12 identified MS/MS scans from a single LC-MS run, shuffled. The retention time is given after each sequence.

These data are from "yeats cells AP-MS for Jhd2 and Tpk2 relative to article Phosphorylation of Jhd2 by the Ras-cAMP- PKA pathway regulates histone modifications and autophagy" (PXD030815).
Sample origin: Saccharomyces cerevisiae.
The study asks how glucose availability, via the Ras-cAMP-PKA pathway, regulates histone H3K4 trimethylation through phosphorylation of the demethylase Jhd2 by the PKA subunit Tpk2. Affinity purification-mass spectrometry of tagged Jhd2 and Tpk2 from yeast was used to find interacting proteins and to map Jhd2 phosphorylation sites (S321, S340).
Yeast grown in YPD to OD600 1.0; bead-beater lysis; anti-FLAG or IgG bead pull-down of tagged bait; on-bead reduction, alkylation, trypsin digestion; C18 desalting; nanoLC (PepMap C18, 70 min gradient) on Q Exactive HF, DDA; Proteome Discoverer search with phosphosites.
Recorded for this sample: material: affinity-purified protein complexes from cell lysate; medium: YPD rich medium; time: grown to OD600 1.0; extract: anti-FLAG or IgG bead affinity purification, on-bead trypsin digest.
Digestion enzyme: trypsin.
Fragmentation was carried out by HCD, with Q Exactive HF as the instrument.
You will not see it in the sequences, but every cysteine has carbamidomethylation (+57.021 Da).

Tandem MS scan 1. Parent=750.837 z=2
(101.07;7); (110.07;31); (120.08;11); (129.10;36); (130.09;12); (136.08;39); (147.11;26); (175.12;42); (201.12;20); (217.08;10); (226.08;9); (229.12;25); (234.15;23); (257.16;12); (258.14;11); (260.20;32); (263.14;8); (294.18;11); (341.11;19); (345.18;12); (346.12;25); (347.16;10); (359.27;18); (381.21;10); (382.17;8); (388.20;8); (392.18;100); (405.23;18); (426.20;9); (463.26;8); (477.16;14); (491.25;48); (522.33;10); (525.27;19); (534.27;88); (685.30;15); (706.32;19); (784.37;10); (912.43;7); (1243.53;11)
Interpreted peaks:
  175.12 y1 +R
  685.30 y5
  784.37 y6 +V
  912.43 y7 +Q
  1243.53 y10 +SDE
  258.14 b3 +SGL
  345.18 b4 +S
  101.07 Imm-Q
  136.08 Imm-Y
ID: SGLSDEQVMEYSR (confidence 99%)
RT (min): 20.7

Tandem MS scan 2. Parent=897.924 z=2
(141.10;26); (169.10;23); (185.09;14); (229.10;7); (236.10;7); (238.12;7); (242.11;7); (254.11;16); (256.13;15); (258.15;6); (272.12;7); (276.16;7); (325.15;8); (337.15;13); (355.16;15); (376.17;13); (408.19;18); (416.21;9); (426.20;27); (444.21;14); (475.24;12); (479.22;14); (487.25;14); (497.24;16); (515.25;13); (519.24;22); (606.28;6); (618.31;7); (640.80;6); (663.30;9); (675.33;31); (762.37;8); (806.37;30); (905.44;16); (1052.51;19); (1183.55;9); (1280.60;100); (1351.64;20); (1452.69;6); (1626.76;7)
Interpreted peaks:
  276.16 y2 +EK
  519.24 y4 +NE
  618.31 y5 +V
  675.33 y6 +G
  806.37 y7 +M
  905.44 y8 +V
  1052.51 y9 +F
  1183.55 y10 +M
  1280.60 y11 +P
  640.80 y11^2
  1351.64 y12 +A
  1452.69 y13 +T
  1626.76 y15 +SS
  169.10 b2 +AP
  256.13 b3 +S
  444.21 b5 +ST
  515.25 b6 +A
  258.15 y2-H2O
  238.12 b3-H2O
  325.15 b4-H2O
  426.20 b5-H2O
  497.24 b6-H2O
  141.10 a2
  416.21 a5
  487.25 a6
  185.09 int. PS
  229.10 int. PM
  254.11 int. PSS-H2O
  272.12 int. PSS
  376.17 int. PMF
  475.24 int. PMFV
  606.28 int. PMFVM
  663.30 int. PMFVMG
ID: APSSTAPMFVMGVNEEK (confidence 99%)
RT (min): 37.6

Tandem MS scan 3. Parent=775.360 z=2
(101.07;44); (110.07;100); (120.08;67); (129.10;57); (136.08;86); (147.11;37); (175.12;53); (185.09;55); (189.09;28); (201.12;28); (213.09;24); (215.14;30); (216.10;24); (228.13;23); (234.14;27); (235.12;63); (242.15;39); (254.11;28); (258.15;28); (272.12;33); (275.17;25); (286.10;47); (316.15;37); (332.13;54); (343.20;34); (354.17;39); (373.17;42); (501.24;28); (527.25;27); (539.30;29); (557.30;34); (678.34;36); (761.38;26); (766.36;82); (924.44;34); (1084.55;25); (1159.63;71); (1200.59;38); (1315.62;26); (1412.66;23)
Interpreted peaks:
  175.12 y1 +R
  761.38 y7
  924.44 y8 +Y
  1200.59 y10 +YL
  1315.62 y11 +D
  1412.66 y12 +P
  235.12 b2 +HP
  332.13 b3-H2O
  766.36 precursor-H2O^2
  242.15 int. GAI
  343.20 int. GAIT
  110.07 Imm-H
  136.08 Imm-Y
ID: HPDYLYGAITEDR (confidence 90%)
RT (min): 22.7

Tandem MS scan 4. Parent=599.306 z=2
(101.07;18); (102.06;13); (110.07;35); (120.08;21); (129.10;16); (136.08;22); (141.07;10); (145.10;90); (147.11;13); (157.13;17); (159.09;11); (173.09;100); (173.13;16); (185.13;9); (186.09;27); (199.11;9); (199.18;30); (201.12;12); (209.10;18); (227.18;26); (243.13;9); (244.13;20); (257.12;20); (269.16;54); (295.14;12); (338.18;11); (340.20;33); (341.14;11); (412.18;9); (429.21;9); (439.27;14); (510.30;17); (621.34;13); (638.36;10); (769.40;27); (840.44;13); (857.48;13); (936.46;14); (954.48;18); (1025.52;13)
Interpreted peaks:
  269.16 y2 +HI
  340.20 y3 +A
  439.27 y4 +V
  510.30 y5 +A
  638.36 y6 +Q
  769.40 y7 +M
  840.44 y8 +A
  954.48 y9 +N
  1025.52 y10 +A
  173.09 b2 +TA
  244.13 b3 +A
  429.21 b5 +NA
  621.34 y6-NH3
  341.14 b4-NH3
  412.18 b5-NH3
  145.10 a2
  186.09 int. AN
  209.10 int. AH
  257.12 int. AAN
  101.07 Imm-Q
  110.07 Imm-H
ID: TAANAMQAVAHI (confidence 99%)
RT (min): 24.6

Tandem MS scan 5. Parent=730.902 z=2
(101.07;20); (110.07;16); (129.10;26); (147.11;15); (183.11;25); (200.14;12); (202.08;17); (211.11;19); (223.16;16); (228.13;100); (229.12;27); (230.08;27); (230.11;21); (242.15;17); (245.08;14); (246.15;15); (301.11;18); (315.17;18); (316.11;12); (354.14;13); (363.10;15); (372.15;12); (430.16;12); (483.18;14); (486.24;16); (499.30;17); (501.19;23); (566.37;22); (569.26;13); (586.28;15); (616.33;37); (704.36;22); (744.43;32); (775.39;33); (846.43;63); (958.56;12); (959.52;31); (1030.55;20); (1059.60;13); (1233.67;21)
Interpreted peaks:
  616.33 y6
  744.43 y7 +K
  958.56 y9 +TI
  1059.60 y10 +T
  1233.67 y12 +SS
  228.13 b2 +IN
  315.17 b3 +S
  229.12 y2-NH3
  211.11 b2-NH3
  586.28 b6-H2O
  200.14 a2
  101.07 Imm-Q
ID: INSSTTIKPTATQV (confidence 99%)
RT (min): 13.5

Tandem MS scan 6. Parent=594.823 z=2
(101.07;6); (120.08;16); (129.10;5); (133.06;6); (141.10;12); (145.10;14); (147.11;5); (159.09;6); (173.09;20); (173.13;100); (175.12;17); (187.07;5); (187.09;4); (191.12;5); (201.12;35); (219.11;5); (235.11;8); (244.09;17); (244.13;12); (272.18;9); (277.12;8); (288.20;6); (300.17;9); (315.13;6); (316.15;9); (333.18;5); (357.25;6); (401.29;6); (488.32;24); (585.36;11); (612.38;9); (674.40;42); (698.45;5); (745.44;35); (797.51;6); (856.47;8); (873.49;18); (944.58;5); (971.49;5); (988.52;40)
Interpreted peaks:
  175.12 y1 +R
  288.20 y2 +L
  401.29 y3 +L
  488.32 y4 +S
  674.40 y5 +W
  745.44 y6 +A
  873.49 y7 +Q
  988.52 y8 +D
  201.12 b2 +SL
  316.15 b3 +D
  856.47 y7-NH3
  971.49 y8-NH3
  173.13 a2
  244.09 int. DQ
  315.13 int. DQA
  101.07 Imm-Q
  159.09 Imm-W
ID: SLDQAWSLLR (confidence 99%)
RT (min): 54.0

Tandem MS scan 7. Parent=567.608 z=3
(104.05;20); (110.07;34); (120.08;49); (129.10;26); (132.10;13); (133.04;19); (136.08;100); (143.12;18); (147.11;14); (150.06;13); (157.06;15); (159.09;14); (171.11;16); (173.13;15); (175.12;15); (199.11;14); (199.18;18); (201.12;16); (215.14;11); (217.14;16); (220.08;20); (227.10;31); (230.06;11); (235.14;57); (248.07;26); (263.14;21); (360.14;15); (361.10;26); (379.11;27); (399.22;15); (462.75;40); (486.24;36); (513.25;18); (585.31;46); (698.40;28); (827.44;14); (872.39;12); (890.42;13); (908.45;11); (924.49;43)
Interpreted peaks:
  175.12 y1 +R
  486.24 y4 +SHS
  585.31 y5 +V
  698.40 y6 +I
  827.44 y7 +E
  924.49 y8 +P
  462.75 y8^2
  248.07 b2 +CS
  379.11 b3 +M
  230.06 b2-H2O
  361.10 b3-H2O
  133.04 a1
  220.08 a2
  143.12 int. LG-CO
  171.11 int. LG
  199.11 int. PE-CO
  227.10 int. PE
  104.05 Imm-M
  110.07 Imm-H
ID: CSMLGLDPEIVSHSR (confidence 99%)
RT (min): 34.7

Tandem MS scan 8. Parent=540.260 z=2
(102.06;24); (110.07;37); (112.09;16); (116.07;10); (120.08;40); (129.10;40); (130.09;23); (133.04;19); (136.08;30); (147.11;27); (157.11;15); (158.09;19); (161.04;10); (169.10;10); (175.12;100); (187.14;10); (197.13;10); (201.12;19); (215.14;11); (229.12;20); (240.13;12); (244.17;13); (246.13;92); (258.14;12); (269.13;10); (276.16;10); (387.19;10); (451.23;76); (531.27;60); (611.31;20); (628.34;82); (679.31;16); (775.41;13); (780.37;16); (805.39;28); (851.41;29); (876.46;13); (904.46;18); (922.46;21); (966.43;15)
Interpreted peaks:
  175.12 y1 +R
  679.31 y5
  780.37 y6 +T
  851.41 y7 +A
  966.43 y8 +D
  229.12 b2 +LD
  157.11 y1-H2O
  158.09 y1-NH3
  201.12 a2
  102.06 Imm-E
  112.09 Imm-R-NH3
  120.08 Imm-F
ID: LDATNENFR (confidence 99%)
RT (min): 12.2

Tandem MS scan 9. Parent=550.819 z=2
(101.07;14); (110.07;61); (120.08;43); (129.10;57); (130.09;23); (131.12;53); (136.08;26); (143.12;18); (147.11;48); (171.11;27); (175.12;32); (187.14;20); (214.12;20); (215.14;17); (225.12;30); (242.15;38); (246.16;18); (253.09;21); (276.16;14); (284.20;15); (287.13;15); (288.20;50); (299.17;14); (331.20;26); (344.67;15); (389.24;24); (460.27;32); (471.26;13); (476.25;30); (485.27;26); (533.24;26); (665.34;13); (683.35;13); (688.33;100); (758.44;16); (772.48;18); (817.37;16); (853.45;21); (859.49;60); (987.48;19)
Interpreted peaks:
  147.11 y1 +K
  276.16 y2 +E
  389.24 y3 +L
  460.27 y4 +A
  758.44 y7 +ANI
  859.49 y8 +T
  242.15 b2 +IQ
  129.10 y1-H2O
  130.09 y1-NH3
  485.27 y9-H2O^2
  225.12 b2-NH3
  287.13 int. TAN
  299.17 int. ANI
  101.07 Imm-Q
ID: IQTANIALEK (confidence 99%)
RT (min): 14.6

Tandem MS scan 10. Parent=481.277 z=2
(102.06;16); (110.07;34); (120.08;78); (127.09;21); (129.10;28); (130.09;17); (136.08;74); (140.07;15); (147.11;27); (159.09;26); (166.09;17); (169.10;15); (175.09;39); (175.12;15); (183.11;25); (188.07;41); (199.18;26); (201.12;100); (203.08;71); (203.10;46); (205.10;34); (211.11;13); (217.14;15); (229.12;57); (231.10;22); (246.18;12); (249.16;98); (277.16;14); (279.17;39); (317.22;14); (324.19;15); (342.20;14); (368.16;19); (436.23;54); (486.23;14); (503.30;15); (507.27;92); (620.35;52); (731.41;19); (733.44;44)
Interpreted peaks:
  175.12 y1 +R
  436.23 y4 +GFG
  507.27 y5 +A
  620.35 y6 +L
  733.44 y7 +L
  229.12 b2 +EV
  342.20 b3 +L
  211.11 b2-H2O
  324.19 b3-H2O
  102.06 a1
  201.12 a2
  120.08 Imm-F
ID: EVLLAGFGR (confidence 99%)
RT (min): 33.0

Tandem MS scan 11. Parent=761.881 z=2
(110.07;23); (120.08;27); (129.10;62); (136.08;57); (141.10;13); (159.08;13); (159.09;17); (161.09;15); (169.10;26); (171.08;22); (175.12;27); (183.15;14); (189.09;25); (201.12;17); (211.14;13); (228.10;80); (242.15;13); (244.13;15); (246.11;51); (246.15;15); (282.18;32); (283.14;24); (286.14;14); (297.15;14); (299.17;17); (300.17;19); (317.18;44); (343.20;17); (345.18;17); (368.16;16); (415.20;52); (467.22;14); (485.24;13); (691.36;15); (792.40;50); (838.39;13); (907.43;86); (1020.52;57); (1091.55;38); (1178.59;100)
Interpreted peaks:
  175.12 y1 +R
  246.15 y2 +A
  691.36 y6
  792.40 y7 +T
  907.43 y8 +D
  1020.52 y9 +I
  1091.55 y10 +A
  1178.59 y11 +S
  189.09 b2 +ST
  246.11 b3 +G
  345.18 b4 +V
  171.08 b2-H2O
  228.10 b3-H2O
  485.24 b6-H2O
  161.09 a2
  317.18 a4
  159.08 int. TG
  201.12 int. SI
  244.13 int. GVS
ID: STGVSAIDTMNSIAR (confidence 99%)
RT (min): 32.7

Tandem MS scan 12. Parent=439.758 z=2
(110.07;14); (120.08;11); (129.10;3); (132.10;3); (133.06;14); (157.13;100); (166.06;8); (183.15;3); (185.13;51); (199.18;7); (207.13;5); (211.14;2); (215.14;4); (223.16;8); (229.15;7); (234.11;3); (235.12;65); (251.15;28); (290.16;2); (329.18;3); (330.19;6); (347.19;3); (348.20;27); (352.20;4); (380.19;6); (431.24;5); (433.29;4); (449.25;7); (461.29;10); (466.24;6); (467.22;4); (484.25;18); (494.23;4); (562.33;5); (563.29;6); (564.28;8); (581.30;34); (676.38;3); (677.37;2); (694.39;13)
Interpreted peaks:
  133.06 y1 +N
  234.11 y2 +T
  347.19 y3 +L
  484.25 y4 +H
  581.30 y5 +P
  694.39 y6 +L
  185.13 b2 +AL
  329.18 y3-H2O
  466.24 y4-H2O
  467.22 y4-NH3
  563.29 y5-H2O
  564.28 y5-NH3
  676.38 y6-H2O
  677.37 y6-NH3
  157.13 a2
  431.24 precursor-NH3^2
  183.15 int. LP-CO
  207.13 int. PH-CO
  211.14 int. LP
  215.14 int. LT
  223.16 int. HL-CO
  235.12 int. PH
  251.15 int. HL
  348.20 int. LPH
  352.20 int. HLT
  449.25 int. PHLT
  461.29 int. LLPH
  110.07 Imm-H
ID: ALLPHLTN (confidence 99%)
RT (min): 23.6